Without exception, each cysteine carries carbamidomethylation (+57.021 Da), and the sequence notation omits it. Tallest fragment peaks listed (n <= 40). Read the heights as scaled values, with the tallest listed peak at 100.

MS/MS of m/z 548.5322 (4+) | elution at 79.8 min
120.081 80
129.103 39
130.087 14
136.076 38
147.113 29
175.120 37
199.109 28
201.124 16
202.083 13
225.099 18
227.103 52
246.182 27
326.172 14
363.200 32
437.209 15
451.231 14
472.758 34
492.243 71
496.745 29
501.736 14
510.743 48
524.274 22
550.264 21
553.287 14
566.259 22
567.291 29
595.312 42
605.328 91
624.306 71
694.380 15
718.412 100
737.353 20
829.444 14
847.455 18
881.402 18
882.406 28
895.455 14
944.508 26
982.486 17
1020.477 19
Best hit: RKGEESEGFLNPELLETSR
Chance of being right: 0.99
Molecular formula: C93H151N27O34
Explained intensity: 63%
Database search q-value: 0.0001
Protein: E3 ubiquitin-protein ligase RBBP6 (RBBP6, Q7Z6E9)
Neutral mass: 2190.100 Da
Stretches of unproven order: R1-G8, T17-S18
Peak identities:
| m/z | ion |
|---|---|
| 120.081 | imm(F) |
| 175.120 | y1 |
| 199.109 | internal PE-CO |
| 227.103 | internal PE |
| 363.200 | y3 |
| 437.209 | b8^2+ |
| 472.758 | y8^2+ |
| 492.243 | y4 |
| 501.736 | b9-H2O^2+ |
| 510.743 | b9^2+ |
| 567.291 | b10^2+ |
| 605.328 | y5 |
| 624.306 | b11^2+ |
| 718.412 | y6 |
| 737.353 | b13^2+ |
| 829.444 | y7-H2O |
| 847.455 | y7 |
| 944.508 | y8 |
| 1020.477 | b9 |

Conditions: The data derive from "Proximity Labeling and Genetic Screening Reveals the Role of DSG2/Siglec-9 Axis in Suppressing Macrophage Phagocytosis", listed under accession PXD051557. The sample was obtained from Homo sapiens. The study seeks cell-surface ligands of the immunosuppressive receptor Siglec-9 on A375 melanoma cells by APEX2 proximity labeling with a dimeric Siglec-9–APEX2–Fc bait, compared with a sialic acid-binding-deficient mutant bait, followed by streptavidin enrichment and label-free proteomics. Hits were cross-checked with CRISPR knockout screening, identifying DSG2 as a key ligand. Sample conditions: strain: A375 melanoma cell line; material: cells; extract: streptavidin enrichment of biotinylated proteins. Proteins were subjected to digestion with trypsin. Mass spectrometer: Q Exactive. Fragmentation method: HCD.